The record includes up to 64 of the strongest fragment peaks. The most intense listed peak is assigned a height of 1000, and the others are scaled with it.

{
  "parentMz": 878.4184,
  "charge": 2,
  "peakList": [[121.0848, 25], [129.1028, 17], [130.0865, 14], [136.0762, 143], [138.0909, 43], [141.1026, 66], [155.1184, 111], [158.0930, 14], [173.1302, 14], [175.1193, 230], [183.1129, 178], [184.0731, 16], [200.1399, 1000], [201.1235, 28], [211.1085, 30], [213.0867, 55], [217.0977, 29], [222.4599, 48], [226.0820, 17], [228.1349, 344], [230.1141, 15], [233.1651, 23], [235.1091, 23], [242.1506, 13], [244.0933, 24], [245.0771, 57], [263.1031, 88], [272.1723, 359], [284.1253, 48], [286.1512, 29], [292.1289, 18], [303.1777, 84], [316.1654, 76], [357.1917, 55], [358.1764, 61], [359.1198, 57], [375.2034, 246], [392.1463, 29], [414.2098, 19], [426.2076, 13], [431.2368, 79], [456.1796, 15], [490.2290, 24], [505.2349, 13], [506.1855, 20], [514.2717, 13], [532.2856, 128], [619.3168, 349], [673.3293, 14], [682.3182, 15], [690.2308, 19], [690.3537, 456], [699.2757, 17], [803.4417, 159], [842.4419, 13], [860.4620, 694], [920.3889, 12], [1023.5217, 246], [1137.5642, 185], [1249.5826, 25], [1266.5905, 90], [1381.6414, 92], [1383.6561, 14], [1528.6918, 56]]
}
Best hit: NLFDENYGLASTQQR 99%
PTMs: none; Elemental formula: C75H114N22O27; Theoretical neutral mass: 1754.8224 Da; Precursor mass error: -0.1 ppm; Intensity explained: 79%; Cleavages seen: 13 of 14; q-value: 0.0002; Source protein: NAD-specific glutamate dehydrogenase (SMACR_01896, A0A8S8ZTD9); Organism: Sordaria macrospora; Order not shown by the fragments: N1-L2
Ions assigned: Imm-Y (136.0762), y1-NH3 (158.0930), y1 (175.1193), a2 (200.1399), b2-NH3 (211.1085), EN-H2O internal (226.0820), b2 (228.1349), TQ internal (230.1141), FD-CO internal (235.1091), GLA internal (242.1506), EN internal (244.0933), DE internal (245.0771), FD internal (263.1031), y2-NH3 (286.1512), y2 (303.1777), b3-H2O (357.1917), b3-NH3 (358.1764), DEN internal (359.1198), b3 (375.2034), FDE internal (392.1463), y3-NH3 (414.2098), y3 (431.2368), b4 (490.2290), FDEN internal (506.1855), y4-H2O (514.2717), y4 (532.2856), y5 (619.3168), y6-NH3 (673.3293), y12-H2O^2 (682.3182), y6 (690.3537), y7 (803.4417), y8-H2O (842.4419), y8 (860.4620), y9 (1023.5217), y10 (1137.5642), y11-NH3 (1249.5826), y12 (1381.6414), y13 (1528.6918)

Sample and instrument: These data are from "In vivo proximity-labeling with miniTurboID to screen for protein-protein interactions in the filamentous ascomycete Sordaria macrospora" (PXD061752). Sampled organism(s): Sordaria macrospora. Conditions of this sample: material: mycelium, biotin affinity-enriched proteins; medium: Biomalt maize medium. Protease for the digest: trypsin. The instrument in this experiment was Q Exactive HF. Fragments with a clear isotope pattern were recalculated as singly charged ions.